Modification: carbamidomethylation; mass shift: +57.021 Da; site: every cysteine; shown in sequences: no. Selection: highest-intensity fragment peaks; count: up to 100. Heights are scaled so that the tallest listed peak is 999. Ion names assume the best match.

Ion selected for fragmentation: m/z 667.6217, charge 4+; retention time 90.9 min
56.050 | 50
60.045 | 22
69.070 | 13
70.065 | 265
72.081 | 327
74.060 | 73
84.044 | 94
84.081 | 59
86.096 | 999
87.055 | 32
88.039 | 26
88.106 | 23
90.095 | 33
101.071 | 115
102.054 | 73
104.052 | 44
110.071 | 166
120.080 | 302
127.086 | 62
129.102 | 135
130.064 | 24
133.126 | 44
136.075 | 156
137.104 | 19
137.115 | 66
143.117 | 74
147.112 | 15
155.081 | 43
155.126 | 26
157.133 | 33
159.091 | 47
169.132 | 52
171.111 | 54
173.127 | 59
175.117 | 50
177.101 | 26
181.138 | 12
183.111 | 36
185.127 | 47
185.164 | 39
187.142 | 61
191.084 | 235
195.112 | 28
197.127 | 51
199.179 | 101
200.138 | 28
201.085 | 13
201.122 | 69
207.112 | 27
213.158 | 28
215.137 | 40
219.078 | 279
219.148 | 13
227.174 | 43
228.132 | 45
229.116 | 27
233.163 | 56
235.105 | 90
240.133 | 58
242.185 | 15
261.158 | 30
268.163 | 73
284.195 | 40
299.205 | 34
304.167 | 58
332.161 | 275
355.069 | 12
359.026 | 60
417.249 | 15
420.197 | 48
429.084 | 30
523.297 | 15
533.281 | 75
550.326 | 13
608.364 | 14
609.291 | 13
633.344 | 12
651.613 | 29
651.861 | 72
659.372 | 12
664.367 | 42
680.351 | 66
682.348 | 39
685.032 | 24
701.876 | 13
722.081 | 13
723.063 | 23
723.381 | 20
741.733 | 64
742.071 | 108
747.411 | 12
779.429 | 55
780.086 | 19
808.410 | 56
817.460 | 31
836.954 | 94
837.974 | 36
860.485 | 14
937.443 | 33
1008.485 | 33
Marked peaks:
m/z 175.117: y(1)
m/z 420.197: y(3)
m/z 533.281: y(4)
m/z 680.351: y(5)
m/z 808.410: y(6)
m/z 937.443: y(7)
m/z 1008.485: y(8)
m/z 682.348: y(11) 2+
m/z 836.954: y(14) 2+
m/z 685.032: y(18) 3+
m/z 741.733: y(20) 3+
m/z 779.429: y(21) 3+
m/z 219.078: b(2)
m/z 332.161: b(3)
m/z 155.081: b(2)-CH4SO
m/z 268.163: b(3)-CH4SO
m/z 191.084: a(2)
m/z 304.167: a(3)
m/z 651.613: prec-CH4SO 4+
m/z 143.117: IG-CO internal
m/z 157.133: AL-CO internal
m/z 169.132: PV-CO internal
m/z 171.111: IG internal
m/z 185.127: AL internal
m/z 185.164: VL-CO internal
m/z 197.127: PV internal
m/z 199.179: LI-CO internal
m/z 200.138: QV-CO internal
m/z 201.085: AE internal
m/z 213.158: VL internal
m/z 227.174: LI internal
m/z 228.132: QV internal
m/z 233.163: FL-CO internal
m/z 242.185: LK internal
m/z 261.158: FL internal
m/z 284.195: LIG internal
m/z 60.045: S immonium
m/z 70.065: P immonium
m/z 72.081: V immonium
m/z 84.044: E-H2O immonium
m/z 84.081: K-NH3 immonium
m/z 86.096: L/I immonium
m/z 87.055: N immonium
m/z 101.071: Q immonium
m/z 102.054: E immonium
m/z 104.052: M immonium
m/z 110.071: H immonium
m/z 120.080: F immonium
m/z 651.861: prec-CH4SO 4+ iso1
m/z 742.071: y(20) 3+ iso1
Peptide: M(+15.99)ALIGLGVSHPVLKQVAEQFLNMR
Probability: 99%
Mods: oxidation on M1
Calculated monoisotopic mass: 2666.4400 Da
Error: +6.6 ppm
Bond coverage: 13 of 23
Protein's organism: Homo sapiens

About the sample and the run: Origin (species): Homo sapiens. The protease used was trypsin. Frag. method: HCD.